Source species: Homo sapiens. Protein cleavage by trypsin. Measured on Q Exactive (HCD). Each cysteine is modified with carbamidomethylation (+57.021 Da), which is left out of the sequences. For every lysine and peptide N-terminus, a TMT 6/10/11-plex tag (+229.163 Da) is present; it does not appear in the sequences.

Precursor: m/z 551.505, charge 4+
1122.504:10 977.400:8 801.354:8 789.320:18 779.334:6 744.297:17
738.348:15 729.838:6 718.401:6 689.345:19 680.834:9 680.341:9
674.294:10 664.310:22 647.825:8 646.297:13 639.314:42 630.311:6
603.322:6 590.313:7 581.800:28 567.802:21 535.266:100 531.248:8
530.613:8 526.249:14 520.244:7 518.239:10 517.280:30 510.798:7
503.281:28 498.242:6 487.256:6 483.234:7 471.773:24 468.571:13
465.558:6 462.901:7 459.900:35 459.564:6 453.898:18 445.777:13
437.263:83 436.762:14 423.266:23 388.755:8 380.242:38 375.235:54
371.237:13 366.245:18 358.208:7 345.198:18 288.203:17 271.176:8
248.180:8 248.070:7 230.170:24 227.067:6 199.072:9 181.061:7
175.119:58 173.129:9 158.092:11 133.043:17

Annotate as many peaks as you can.
175.119  y(1) +R
288.203  y(2) +I
375.235  y(3) +S
535.266  y(4) +C
664.310  y(5) +E
779.334  y(6) +D
345.198  b(1) +D
380.242  b(3) 2+ +GK
437.263  b(4) 2+ +N
517.280  b(5) 2+ +C
581.800  b(6) 2+ +E
639.314  b(7) 2+ +D
158.092  y(1)-NH3
271.176  y(2)-NH3
358.208  y(3)-NH3
518.239  y(4)-NH3
646.297  y(5)-H2O
977.400  y(8)-CH4SO
371.237  b(3)-H2O 2+
630.311  b(7)-H2O 2+
248.070  internal CS
133.043  Imm-C(cam)
230.170  tag ion

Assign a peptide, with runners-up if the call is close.
DGKNCEDM(ox)DECSIR
How sure: 0.90

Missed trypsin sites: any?
The sequence shows 1: after K3.